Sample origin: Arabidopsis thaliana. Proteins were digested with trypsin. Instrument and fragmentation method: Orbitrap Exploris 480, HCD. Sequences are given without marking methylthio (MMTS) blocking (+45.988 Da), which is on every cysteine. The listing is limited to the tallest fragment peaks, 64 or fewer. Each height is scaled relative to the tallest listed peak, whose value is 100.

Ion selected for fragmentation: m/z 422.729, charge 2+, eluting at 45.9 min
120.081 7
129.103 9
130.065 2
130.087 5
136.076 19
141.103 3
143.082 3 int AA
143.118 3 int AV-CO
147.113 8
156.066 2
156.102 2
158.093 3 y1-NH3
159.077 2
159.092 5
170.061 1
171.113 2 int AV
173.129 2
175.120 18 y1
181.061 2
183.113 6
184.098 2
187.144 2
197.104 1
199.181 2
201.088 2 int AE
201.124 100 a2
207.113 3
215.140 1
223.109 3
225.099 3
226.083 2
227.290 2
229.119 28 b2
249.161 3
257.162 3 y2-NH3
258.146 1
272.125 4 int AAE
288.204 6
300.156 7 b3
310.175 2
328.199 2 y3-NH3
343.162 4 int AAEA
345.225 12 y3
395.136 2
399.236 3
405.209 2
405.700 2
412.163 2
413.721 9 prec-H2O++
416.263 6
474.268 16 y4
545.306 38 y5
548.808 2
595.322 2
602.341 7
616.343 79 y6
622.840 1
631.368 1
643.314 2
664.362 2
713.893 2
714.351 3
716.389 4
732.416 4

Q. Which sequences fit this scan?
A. DLAAEAVR
Assignment confidence: high, 98%